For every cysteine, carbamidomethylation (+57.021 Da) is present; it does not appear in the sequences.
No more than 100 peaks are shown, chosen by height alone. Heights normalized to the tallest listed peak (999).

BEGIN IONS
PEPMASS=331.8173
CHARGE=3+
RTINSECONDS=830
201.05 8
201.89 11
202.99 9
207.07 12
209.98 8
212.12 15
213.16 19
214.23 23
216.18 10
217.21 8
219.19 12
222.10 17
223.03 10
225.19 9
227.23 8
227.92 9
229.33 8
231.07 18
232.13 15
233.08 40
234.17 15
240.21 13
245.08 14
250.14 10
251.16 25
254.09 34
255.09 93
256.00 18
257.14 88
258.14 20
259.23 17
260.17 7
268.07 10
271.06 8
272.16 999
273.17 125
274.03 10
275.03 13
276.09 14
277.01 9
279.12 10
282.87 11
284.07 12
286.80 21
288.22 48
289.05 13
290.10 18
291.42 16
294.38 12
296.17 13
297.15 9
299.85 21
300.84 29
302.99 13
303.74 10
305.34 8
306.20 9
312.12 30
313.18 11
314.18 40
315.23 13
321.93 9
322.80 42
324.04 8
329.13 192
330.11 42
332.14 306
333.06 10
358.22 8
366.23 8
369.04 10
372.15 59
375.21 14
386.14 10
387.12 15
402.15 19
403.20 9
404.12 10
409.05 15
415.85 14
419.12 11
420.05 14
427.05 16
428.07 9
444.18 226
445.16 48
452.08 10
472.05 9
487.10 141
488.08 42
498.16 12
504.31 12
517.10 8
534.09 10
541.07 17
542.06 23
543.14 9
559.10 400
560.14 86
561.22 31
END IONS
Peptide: YDDGRDPR
Est. probability: 85%
Close rivals: anything else (15%)
Modifications: none
Precursor error: -1.1 ppm
Explained intensity: 28%
Bonds covered: 2 of 7
Protein's organism: Bacillus subtilis
Measured neutral mass: 992.430 Da
Fragment matches:
m/z 272.16: y(2)
m/z 255.09: y(2)-17
m/z 300.84: y(5)(2+)
m/z 251.16: a(2)

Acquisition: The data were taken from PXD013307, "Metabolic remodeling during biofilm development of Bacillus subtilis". Taxon: Bacillus subtilis subsp. subtilis NCIB 3610 = ATCC 6051 = DSM 10. Experimental condition: strain: NCIB 3610; material: pellicle biofilm cells; time: 32 h. Enzymatic digestion was performed using trypsin. Fragmentation = HCD. Fragment tolerance: 0.5 m/z.